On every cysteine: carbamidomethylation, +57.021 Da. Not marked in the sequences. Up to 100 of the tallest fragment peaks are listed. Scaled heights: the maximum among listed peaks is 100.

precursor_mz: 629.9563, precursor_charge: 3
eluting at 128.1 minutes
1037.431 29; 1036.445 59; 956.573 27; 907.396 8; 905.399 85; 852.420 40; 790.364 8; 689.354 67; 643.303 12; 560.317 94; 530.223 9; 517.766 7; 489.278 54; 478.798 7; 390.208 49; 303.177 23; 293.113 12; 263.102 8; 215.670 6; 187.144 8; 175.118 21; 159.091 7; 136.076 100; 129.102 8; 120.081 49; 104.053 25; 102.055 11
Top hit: EREDLFDMYEAVSGAR
Confidence: high, 99%
Modified residues: none | Molecular formula: C80H122N22O29S | Monoisotopic mass: 1886.8469 Da | Precursor error: +0.1 ppm | Share of listed intensity explained: 87%
Assignments: 102.06 = a1 | 104.05 = imm M | 120.08 = imm F | 136.08 = imm Y | 175.12 = y1 | 263.10 = internal FD | 293.11 = internal YE | 303.18 = y3 | 390.21 = y4 | 489.28 = y5 | 530.22 = b4 | 560.32 = y6 | 643.30 = b5 | 689.35 = y7 | 790.36 = b6 | 852.42 = y8 | 905.40 = b7 | 1036.45 = b8

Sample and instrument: The enzyme used for digestion was trypsin. Instrument: Q Exactive HF; fragmentation: HCD.